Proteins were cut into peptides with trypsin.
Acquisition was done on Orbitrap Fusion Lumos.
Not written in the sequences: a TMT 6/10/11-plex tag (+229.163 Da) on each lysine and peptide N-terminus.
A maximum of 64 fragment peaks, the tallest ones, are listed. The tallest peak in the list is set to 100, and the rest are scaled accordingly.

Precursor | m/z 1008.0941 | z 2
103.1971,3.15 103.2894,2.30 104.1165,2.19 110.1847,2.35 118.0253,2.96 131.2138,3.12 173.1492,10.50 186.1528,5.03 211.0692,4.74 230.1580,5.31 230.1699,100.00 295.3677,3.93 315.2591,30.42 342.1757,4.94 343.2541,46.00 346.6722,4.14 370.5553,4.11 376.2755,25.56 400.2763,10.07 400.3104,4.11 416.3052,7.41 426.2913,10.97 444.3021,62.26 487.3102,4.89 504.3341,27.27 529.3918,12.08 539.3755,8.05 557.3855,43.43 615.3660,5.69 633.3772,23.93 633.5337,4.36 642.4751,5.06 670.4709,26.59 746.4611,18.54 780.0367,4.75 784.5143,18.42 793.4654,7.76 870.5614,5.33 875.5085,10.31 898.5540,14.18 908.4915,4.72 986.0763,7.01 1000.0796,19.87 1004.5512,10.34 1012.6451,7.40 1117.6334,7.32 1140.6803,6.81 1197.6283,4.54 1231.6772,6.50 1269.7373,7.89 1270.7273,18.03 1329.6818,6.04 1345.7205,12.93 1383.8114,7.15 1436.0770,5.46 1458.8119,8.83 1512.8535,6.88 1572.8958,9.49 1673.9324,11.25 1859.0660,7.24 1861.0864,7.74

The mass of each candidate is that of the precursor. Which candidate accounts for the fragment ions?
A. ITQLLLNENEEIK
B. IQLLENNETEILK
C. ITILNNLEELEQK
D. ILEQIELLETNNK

C fits best. b and y ions that find a matching peak: 3 for A, 2 for B, 18 for C and 2 for D.

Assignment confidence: very high
Peak identities:
  230.17 tag ion
  444.30 b2
  343.25 b1
  557.39 b3
  315.26 a1
  504.33 y2
  670.47 b4
  376.28 y1
  633.38 y3
  746.46 y4
  784.51 b5
  898.55 b6
  1345.72 y9
  529.39 a3
  426.29 b2-H2O
  1004.55 y6
  875.51 y5
  1458.81 y10
  539.38 b3-H2O
  1269.74 b9
  416.31 a2
  1117.63 y7
  1140.68 b8
  1231.68 y8
  615.37 y3-H2O
  870.56 a6
  642.48 a4
  342.18 LNN internal
  487.31 y2-NH3